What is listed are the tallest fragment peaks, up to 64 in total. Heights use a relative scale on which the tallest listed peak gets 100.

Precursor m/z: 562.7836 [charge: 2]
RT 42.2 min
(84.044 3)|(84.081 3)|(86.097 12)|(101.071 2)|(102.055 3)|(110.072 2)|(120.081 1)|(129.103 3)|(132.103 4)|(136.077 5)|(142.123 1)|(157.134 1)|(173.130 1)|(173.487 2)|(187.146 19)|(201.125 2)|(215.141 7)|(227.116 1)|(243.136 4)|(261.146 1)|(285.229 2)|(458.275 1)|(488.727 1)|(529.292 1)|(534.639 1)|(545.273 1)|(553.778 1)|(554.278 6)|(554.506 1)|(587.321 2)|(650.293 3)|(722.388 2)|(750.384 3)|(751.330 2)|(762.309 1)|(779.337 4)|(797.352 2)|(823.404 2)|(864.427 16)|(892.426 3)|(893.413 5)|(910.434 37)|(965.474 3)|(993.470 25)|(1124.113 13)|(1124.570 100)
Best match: TISREYNEL
Confidence: high
Molecular formula: C48H77N13O18
Theoretical neutral mass: 1123.5510 Da
Mass error: +1.5 ppm
Share of listed intensity explained: 85%
Bonds covered: 7 of 8
Source protein: Exostosin-2 (EXT2, Q93063)
Position in protein: 125-133
Order not fixed by the main ion series: T1-I2
Fragment matches:
1124.570 → prec
910.434 → y7
993.470 → b8
187.146 → a2
864.427 → b7
86.097 → imm(L/I)
215.141 → b2
554.278 → prec-NH3++
893.413 → y7-NH3
136.077 → imm(Y)
132.103 → y1
243.136 → y2-H2O
750.384 → b6
965.474 → a8
84.044 → imm(E-H2O)
102.055 → imm(E)
892.426 → y7-H2O
201.125 → int(IS)
722.388 → a6
587.321 → b5
823.404 → y6
458.275 → b4
488.727 → b8-NH3++
261.146 → y2
553.778 → prec-H2O++
173.130 → int(IS-CO)

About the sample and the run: Sample species: Homo sapiens. The sample: run type: fraction series; strain: SK-N-MC expressing HLA-A*02:01; material: cells; health: Ewing sarcoma; treatment: untreated; extract: HLA class I peptides (bb7.2 immunoprecipitation); fraction: 5. The peptides under study were measured in the absence of a protease digestion step. MS/MS acquired on Orbitrap Fusion.